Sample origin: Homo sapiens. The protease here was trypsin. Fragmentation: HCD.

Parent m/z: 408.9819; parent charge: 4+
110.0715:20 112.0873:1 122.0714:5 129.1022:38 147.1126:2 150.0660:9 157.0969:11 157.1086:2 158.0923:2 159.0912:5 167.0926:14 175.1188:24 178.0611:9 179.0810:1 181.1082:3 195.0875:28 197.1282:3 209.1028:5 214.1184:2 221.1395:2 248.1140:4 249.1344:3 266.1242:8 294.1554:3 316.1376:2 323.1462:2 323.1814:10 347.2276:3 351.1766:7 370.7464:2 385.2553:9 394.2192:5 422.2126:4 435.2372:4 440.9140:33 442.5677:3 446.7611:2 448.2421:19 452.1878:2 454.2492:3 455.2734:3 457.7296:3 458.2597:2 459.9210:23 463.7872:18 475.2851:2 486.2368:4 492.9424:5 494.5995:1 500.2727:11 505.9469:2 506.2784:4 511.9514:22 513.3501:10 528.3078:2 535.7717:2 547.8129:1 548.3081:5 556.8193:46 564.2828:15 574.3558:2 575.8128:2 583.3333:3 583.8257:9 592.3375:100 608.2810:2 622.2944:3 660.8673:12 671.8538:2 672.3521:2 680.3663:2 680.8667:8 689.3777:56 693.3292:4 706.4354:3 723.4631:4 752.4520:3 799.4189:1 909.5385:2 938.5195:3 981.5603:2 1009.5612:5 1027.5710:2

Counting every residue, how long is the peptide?
15 residues.

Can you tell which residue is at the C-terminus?
Arginine [R].

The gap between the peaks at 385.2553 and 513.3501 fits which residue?
Gap of 128.0948 observed, consistent with residue mass 128.0950 for lysine (K).

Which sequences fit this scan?
VGVGHAGEWARKPLR
P(correct): 0.99
Other possibilities: none close

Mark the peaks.
110.0715 -> Imm-H | 112.0873 -> Imm-R-NH3 | 129.1022 -> a2 | 157.0969 -> b2 | 157.1086 -> y1-H2O | 158.0923 -> y1-NH3 | 159.0912 -> Imm-W | 167.0926 -> internal GH-CO | 175.1188 -> y1 | 181.1082 -> internal HA-CO | 195.0875 -> internal GH | 209.1028 -> internal HA | 214.1184 -> internal GVG | 266.1242 -> internal GHA | 294.1554 -> internal VGH | 323.1462 -> internal GHAG | 351.1766 -> internal GVGH | 370.7464 -> y6 2+ | 385.2553 -> y3 | 440.9140 -> y11 3+ | 455.2734 -> y7-NH3 2+ | 459.9210 -> y12 3+ | 463.7872 -> y7 2+ | 492.9424 -> y13 3+ | 511.9514 -> y14 3+ | 513.3501 -> y4 | 528.3078 -> y8 2+ | 547.8129 -> y9-H2O 2+ | 548.3081 -> y9-NH3 2+ | 556.8193 -> y9 2+ | 583.3333 -> y10-H2O 2+ | 583.8257 -> y10-NH3 2+ | 592.3375 -> y10 2+ | 660.8673 -> y11 2+ | 680.3663 -> y12-H2O 2+ | 680.8667 -> y12-NH3 2+ | 689.3777 -> y12 2+ | 723.4631 -> y6-NH3 | 909.5385 -> y7-NH3

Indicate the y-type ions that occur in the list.
y1, y3, y4, y6, y7, y8, y9, y10, y11, y12, y13 and y14.

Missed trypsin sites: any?
Count: 1. Location: after R11.